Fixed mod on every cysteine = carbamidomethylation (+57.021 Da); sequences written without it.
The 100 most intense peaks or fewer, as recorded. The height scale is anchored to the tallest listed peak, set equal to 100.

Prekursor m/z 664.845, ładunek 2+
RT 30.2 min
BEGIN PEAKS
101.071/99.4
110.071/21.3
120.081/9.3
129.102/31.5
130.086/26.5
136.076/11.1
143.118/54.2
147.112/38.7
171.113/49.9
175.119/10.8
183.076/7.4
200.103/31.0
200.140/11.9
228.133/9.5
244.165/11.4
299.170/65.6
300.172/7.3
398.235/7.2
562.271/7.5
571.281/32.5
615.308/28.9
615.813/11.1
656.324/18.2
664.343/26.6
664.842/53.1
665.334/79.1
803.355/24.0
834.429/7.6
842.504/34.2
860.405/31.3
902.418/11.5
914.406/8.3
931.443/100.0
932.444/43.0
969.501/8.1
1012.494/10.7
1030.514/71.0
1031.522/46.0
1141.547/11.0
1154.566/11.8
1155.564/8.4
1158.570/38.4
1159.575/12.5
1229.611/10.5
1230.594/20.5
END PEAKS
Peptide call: VAQVAEITYGQK with a sodium ion in place of a proton (+21.982 Da); the site is not settled [90%]
What each peak is: 147.112 y1, 860.405 y7, 931.443 y8, 1030.514 y9, 1158.570 y10, 1229.611 y11, 615.308 y11^2, 171.113 b2, 299.170 b3, 398.235 b4, 834.429 b8, 129.102 y1-H2O, 130.086 y1-NH3, 1012.494 y9-H2O, 1141.547 y10-NH3, 571.281 y10-NH3^2, 143.118 a2, 656.324 precursor-NH3^2, 664.842 precursor^2, 200.103 int. AQ, 200.140 int. QV-CO, 228.133 int. QV, 101.071 immonium Q, 136.076 immonium Y, 300.172 b3 13C, 615.813 y11^2 13C, 932.444 y8 13C, 1031.522 y9 13C, 1159.575 y10 13C

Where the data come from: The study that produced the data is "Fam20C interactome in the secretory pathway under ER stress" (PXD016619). Source organism: Homo sapiens. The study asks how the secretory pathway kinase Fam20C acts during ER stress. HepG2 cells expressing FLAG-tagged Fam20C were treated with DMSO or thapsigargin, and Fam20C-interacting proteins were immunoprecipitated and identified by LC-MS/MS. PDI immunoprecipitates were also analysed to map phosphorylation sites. Proteolytic enzyme: trypsin. These are HCD spectra acquired on Q Exactive.